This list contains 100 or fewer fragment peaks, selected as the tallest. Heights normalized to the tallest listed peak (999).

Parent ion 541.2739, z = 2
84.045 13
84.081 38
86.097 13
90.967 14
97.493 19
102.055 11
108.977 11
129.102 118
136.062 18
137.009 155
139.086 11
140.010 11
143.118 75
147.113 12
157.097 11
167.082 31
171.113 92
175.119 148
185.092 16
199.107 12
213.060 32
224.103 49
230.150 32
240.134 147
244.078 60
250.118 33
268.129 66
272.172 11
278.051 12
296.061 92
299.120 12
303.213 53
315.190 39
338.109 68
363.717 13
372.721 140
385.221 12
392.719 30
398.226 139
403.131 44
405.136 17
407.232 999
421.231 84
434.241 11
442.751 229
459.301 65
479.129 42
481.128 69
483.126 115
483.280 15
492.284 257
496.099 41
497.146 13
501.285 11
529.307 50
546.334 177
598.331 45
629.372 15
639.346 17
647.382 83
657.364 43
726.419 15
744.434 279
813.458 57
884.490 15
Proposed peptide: VAS(+79.97)PTSGVKR
Match confidence: almost certain, 99%
Other contenders: none
PTMs: phosphorylation on S3 | Formula: C42H77N14O17P | Mass error: +0.3 ppm | Explained intensity: 68% | Bond coverage: 7 of 9 | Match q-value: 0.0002 | From protein: Insulin receptor substrate 2 (IRS2, F7DE94) | Residues: 1093-1102 | Species: Macaca mulatta | Neutral mass: 1080.533 Da
Fragment matches: 84.081 Imm-K-NH3, 129.102 int GV-CO, 143.118 a2, 157.097 int GV, 171.113 b2, 175.119 y1, 199.107 int PT, 240.134 b3-H3PO4, 303.213 y2, 315.190 y6-H2O++, 338.109 b3, 363.717 y7-H2O++, 372.721 y7++, 407.232 y8-H3PO4++, 442.751 y9-H3PO4++, 459.301 y4, 492.284 prec-H3PO4++, 529.307 y5-NH3, 546.334 y5, 629.372 y6-H2O, 647.382 y6, 726.419 y7-H2O, 744.434 y7, 813.458 y8-H3PO4, 884.490 y9-H3PO4

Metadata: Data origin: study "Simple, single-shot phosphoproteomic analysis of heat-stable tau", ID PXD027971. The study's record names Macaca mulatta and Rattus norvegicus. Sample conditions: material: dorsolateral prefrontal cortex; time: 25.3 years of age; age group: aged; extract: heat-stable fraction, TiO2 phosphopeptide enrichment. Protein cleavage by trypsin. Run on Q Exactive.